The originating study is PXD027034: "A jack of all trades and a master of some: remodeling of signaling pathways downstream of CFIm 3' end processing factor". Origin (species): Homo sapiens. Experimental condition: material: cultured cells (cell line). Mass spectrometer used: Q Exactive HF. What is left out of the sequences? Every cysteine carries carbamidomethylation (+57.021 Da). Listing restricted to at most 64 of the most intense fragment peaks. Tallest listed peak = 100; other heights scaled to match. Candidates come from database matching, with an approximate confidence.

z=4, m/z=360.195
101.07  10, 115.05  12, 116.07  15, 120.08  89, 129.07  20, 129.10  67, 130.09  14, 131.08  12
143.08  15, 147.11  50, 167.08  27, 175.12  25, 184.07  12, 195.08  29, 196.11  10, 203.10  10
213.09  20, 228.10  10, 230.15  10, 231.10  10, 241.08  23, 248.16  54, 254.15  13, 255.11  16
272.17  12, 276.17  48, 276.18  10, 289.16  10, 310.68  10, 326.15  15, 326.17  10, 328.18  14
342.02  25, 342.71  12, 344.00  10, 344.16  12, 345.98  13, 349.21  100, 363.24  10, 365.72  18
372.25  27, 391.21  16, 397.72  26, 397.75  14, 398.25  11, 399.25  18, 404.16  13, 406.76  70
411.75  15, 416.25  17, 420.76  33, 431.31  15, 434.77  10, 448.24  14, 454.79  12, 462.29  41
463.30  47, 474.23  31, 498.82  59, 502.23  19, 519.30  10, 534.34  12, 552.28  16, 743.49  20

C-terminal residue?
It is lysine (K).

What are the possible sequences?
AGGSAALS[Phospho]PSKKRK
Probability correct: 98%
Alternative assignments: nothing close

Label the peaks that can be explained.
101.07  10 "a2+", 115.05  12 "?", 116.07  15 "?", 120.08  89 "?", 129.07  20 "b2+", 129.10  67 "y1-H2O+", 130.09  14 "y1-NH3+", 131.08  12 "?"
143.08  15 "?", 147.11  50 "y1+", 167.08  27 "?", 175.12  25 "?", 184.07  12 "?", 195.08  29 "?", 196.11  10 "?", 203.10  10 "?"
213.09  20 "?", 228.10  10 "?", 230.15  10 "?", 231.10  10 "?", 241.08  23 "?", 248.16  54 "?", 254.15  13 "?", 255.11  16 "b4-H2O+"
272.17  12 "?", 276.17  48 "?", 276.18  10 "?", 289.16  10 "?", 310.68  10 "?", 326.15  15 "b5-H2O+", 326.17  10 "?", 328.18  14 "y12++++"
342.02  25 "?", 342.71  12 "?", 344.00  10 "?", 344.16  12 "b5+", 345.98  13 "?", 349.21  100 "?", 363.24  10 "y6-H2O++", 365.72  18 "?"
372.25  27 "y6++", 391.21  16 "?", 397.72  26 "?", 397.75  14 "?", 398.25  11 "?", 399.25  18 "?", 404.16  13 "?", 406.76  70 "y7-H3PO4++"
411.75  15 "?", 416.25  17 "?", 420.76  33 "?", 431.31  15 "y3+", 434.77  10 "?", 448.24  14 "?", 454.79  12 "?", 462.29  41 "?"
463.30  47 "y8-H3PO4++", 474.23  31 "?", 498.82  59 "y9-H3PO4++", 502.23  19 "?", 519.30  10 "?", 534.34  12 "y10-H3PO4++", 552.28  16 "?", 743.49  20 "y6+"